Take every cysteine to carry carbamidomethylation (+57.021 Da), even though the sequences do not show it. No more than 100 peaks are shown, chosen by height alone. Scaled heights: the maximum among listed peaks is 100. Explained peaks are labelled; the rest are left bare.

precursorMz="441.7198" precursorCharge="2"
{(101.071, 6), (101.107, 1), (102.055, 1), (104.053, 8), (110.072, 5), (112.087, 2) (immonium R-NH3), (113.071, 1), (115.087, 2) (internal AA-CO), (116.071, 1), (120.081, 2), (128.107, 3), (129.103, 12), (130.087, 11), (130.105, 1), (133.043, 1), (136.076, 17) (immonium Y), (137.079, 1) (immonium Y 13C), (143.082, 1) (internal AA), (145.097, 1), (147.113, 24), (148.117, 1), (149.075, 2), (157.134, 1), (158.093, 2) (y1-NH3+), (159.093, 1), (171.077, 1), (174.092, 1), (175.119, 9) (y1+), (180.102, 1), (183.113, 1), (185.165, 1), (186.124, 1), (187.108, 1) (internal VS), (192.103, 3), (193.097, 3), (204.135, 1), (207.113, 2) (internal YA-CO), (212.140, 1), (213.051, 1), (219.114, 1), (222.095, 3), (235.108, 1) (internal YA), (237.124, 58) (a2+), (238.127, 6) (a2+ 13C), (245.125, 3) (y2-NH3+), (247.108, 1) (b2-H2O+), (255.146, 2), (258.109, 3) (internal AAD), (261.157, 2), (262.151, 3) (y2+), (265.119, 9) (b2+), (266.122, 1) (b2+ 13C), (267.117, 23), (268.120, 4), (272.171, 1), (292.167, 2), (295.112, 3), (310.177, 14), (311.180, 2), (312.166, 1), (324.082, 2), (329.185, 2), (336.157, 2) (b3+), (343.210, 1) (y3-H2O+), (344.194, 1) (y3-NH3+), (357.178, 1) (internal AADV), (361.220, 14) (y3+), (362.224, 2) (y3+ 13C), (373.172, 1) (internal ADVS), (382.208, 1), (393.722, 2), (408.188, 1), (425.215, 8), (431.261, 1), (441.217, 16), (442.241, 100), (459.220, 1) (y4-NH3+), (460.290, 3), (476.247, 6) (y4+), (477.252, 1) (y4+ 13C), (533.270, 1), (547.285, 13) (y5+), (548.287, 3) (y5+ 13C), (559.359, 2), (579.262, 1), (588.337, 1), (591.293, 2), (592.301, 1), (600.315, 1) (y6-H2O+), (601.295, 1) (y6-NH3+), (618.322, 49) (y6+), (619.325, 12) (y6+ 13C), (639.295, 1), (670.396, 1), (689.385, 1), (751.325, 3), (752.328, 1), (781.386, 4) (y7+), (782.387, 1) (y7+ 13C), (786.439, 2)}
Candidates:
  TYAADVSR (very strong)
Mods: none | Theoretical neutral mass: 881.4243 Da | Error: +0.9 ppm | Cleavages seen: 7 of 7 | Source protein: Hcy-binding domain-containing protein (A0A8R2LU76) | Protein's organism: Bombyx mori | Observed mass: 881.425 Da | Residues whose order the peaks leave open: none

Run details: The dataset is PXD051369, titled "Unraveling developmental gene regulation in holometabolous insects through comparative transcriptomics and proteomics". The specimen is from Bombyx mori. Sample conditions: material: whole animal; time: pupa, day 3 post-pupation; stage: pupa. Cleavage enzyme: trypsin. MS2 spectra: HCD, acquired on Orbitrap Exploris 480.